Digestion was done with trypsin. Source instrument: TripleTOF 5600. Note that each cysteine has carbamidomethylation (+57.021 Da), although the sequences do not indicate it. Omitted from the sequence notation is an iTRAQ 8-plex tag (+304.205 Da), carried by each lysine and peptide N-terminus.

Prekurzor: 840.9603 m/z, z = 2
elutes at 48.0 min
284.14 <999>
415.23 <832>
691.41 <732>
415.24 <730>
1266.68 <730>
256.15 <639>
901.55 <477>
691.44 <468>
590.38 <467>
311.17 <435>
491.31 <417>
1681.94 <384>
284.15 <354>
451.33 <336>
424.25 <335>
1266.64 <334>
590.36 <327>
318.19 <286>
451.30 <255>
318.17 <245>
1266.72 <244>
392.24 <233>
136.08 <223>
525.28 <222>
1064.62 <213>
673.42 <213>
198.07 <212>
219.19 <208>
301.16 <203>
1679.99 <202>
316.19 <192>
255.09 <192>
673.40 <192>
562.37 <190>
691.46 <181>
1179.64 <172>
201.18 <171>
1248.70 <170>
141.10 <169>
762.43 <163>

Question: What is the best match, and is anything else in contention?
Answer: SVVTPIYDSPWL
Conf.: confident

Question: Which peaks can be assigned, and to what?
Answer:
ion	m/z
y2	318.19
y3	415.24
b1	392.24
b2	491.31
b3	590.38
b4	691.44
b6	901.55
b7	1064.62
b8	1179.64
b9	1266.68
b4-18	673.42
b9-18	1248.70
imm. Y	136.08